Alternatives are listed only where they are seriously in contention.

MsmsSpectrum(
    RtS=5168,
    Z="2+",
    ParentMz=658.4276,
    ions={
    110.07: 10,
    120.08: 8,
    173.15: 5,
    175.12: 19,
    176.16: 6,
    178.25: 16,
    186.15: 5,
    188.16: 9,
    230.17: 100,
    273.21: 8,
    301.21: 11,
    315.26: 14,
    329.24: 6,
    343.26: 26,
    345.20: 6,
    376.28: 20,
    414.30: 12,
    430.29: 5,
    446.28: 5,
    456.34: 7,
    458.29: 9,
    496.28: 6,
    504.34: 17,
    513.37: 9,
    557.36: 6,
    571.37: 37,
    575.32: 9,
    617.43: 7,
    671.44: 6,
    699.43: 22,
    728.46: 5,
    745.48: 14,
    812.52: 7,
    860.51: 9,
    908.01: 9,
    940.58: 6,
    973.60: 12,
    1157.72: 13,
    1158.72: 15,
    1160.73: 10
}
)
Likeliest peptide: (+229.16)-LLDQIQK(+229.16) (99%)
Modified residues: a TMT 6/10/11-plex tag on the N-terminus and a TMT 6/10/11-plex tag on K7
Precursor error: +9.8 ppm
Backbone bonds with an ion: 6 of 6
Taxon: Desulfitobacterium hafniense
Observed mass: 1314.841 Da
Order taken from the database: none
Peak assignments: 230.17 cleaved tag, 315.26 a1, 343.26 b1, 376.28 y1, 456.34 b2, 504.34 y2, 571.37 b3, 617.43 y3, 671.44 a4, 699.43 b4, 728.46 y4-17, 745.48 y4, 812.52 b5, 860.51 y5, 940.58 b6, 973.60 y6

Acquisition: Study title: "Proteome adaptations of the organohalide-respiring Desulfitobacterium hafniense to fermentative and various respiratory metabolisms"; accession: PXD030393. Origin (species): Desulfitobacterium hafniense DCB-2. Desulfitobacterium hafniense strain DCB-2 was grown in six conditions (pyruvate fermentation and five respiratory combinations of electron donors: pyruvate, lactate, H2; and acceptors: fumarate, the organohalide 3-chloro-4-hydroxyphenylacetate) to identify proteins linked to each energy metabolism. Triplicate cultures (18 samples) were split over two TMT10plex sets with a pooled bridge channel, each set fractionated into 12 OFF-Gel fractions. The sample: strain: DCB-2; material: cells; extract: OFF-Gel peptide fraction; fraction: 07. The proteins were cleaved with trypsin. Instrument used: Orbitrap Fusion Lumos. Fragmentation used: HCD.